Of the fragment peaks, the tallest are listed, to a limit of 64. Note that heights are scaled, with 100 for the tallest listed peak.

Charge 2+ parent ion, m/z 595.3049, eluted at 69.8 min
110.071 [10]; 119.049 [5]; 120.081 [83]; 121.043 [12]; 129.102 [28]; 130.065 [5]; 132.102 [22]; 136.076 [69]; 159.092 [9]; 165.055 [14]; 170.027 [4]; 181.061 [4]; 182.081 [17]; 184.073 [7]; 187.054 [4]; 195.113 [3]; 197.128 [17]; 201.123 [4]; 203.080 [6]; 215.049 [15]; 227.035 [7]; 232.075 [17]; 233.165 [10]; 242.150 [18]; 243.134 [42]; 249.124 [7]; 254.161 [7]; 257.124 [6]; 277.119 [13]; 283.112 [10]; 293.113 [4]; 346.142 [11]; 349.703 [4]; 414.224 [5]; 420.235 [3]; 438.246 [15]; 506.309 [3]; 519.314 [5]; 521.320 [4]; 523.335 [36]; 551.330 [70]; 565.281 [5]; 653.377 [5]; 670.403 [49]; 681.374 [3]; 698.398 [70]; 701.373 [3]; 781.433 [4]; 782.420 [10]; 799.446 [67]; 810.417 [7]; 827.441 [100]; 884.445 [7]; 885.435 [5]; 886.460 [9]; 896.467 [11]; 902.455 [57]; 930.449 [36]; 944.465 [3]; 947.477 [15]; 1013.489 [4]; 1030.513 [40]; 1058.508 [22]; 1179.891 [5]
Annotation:
y1: 132.102
b2: 254.161
b4: 438.246
b5: 551.330
b6: 698.398
b6(2+): 349.703
b7: 827.441
b7(2+): 414.224
b8: 930.449
b9: 1058.508
y2-18: 242.150
y2-17: 243.134
y3-17: 346.142
b4-18: 420.235
b6-17: 681.374
b7-17: 810.417
a5: 523.335
a6: 670.403
a7: 799.446
a8: 902.455
a9: 1030.513
int PP: 195.113
int SI: 201.123
int CQ: 232.075
int FE-28: 249.124
int FE: 277.119
immonium F: 120.081
Peptide candidates:
1. RPPSIFECQL: secure
PTMs: none; Molecular formula: C53H84N14O15S; Calculated mass: 1188.5961 Da; Precursor mass error: -0.7 ppm; Backbone bonds with an ion: 7 of 9; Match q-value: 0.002; Organism: Homo sapiens; Order not fixed by the main ion series: R1-P2, P3-S4

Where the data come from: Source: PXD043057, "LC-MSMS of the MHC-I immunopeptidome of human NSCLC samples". The sample was sourced from Homo sapiens. Sample conditions: material: lung tumor tissue; clinical group: non-small cell lung carcinoma; extract: MHC class I immunoprecipitation (W6/32), eluted peptides. These are peptides measured without any protease digest. The instrument in this experiment was orbitrap.